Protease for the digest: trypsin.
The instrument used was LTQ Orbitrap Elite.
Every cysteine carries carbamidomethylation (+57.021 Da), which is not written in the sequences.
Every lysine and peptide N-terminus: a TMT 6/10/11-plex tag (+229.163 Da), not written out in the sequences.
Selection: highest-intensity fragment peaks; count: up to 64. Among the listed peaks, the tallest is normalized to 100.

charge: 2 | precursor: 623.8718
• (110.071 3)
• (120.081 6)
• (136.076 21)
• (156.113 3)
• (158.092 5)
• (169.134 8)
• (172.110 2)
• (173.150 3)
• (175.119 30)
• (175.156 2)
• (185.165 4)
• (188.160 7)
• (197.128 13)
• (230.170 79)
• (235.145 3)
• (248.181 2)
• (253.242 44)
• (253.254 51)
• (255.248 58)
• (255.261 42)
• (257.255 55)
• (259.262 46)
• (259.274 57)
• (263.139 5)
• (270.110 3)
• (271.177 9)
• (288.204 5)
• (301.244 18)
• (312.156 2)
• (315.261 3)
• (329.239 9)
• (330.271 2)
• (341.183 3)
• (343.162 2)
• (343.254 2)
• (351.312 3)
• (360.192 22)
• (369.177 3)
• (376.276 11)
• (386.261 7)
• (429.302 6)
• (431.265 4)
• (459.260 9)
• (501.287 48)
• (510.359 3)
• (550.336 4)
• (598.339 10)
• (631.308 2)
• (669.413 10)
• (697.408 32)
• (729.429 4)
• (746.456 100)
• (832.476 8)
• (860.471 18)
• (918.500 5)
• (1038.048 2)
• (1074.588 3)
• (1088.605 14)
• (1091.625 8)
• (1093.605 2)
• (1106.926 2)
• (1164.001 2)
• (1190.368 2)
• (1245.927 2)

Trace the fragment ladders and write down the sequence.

The neutral mass is 1245.729 Da for the 2+ precursor at m/z 623.8718.

y-ion series, C-terminus onward, starting at 19.018 (water plus a proton):
y1 175.119: +156.101 = R
y2 288.204: +113.085 = L/I
y4 550.336: +262.132 = a gap, perhaps V + Y
y6 746.456: +196.120 = a gap, perhaps P + V
y8 918.500: +172.044 = a gap, perhaps D + G
What is left from the last y ion to MH+: 328.24 = V with the terminal +229.16

For the b series, read from the N-terminus and start from a proton (1.007):
b1 329.239: +328.232 = V with the terminal +229.16
b2 386.261: +57.022 = G
b3 501.287: +115.026 = D
b4 598.339: +97.052 = P
b5 697.408: +99.069 = V
b6 860.471: +163.063 = Y
From the last b ion to the whole peptide (MH+, less water): 368.25 = residues left unassigned

Across the two ladders, b 860.471 to the complement of y 288.204: 99.07 = V

The matching sequence is VGDPVYVIR, which has a calculated mass of 1245.728 Da. The steps do not tell L from I, so the letters chosen there are not shown by the ladders.

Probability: 0.99
Fragment matches:
mz,ion
175.12,y1+
288.20,y2+
550.34,y4+
746.46,y6+
918.50,y8+
329.24,b1+
386.26,b2+
501.29,b3+
598.34,b4+
697.41,b5+
860.47,b6+
158.09,y1-NH3+
271.18,y2-NH3+
729.43,y6-NH3+
301.24,a1+
669.41,a5+
832.48,a6+
270.11,int GDP
312.16,int DPV
360.19,int PVY
369.18,int GDPV
459.26,int PVYV
136.08,imm Y
230.17,cleaved tag